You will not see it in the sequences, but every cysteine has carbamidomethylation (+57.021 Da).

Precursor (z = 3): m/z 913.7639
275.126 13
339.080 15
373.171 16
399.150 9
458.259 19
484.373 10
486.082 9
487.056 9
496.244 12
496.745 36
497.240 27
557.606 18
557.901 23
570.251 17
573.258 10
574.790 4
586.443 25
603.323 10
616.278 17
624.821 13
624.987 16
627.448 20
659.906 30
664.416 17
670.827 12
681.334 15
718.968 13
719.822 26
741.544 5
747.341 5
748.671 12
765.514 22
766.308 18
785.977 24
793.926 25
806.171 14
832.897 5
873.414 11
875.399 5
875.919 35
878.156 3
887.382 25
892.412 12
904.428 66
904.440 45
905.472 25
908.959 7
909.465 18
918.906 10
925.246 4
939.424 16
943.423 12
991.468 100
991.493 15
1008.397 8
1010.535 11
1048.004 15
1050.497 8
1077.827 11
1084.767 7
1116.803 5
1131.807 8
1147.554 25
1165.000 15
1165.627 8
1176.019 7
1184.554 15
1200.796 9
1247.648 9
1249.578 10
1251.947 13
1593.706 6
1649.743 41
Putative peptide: AVDSLGGQYWTAEDVGVSPSDLESTR - highly likely
Modified residues: none | Error: +1.0 ppm | Bonds covered: 7 of 25 | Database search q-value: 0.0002 | Protein's organism: Caulobacter vibrioides | Neutral mass: 2738.270 Da | Residues the ladder does not order: A1-S4, L5-A12, D14-V15, P19-R26
Marked peaks:
991.468 y9
904.440 y8
1649.743 b16
1147.554 y11
373.171 b4
681.334 y13++
496.244 y9++
873.414 b9-H2O
1249.578 b12

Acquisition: The sample was sourced from Caulobacter vibrioides NA1000. Enzyme: trypsin. Data acquired on timsTOF Pro.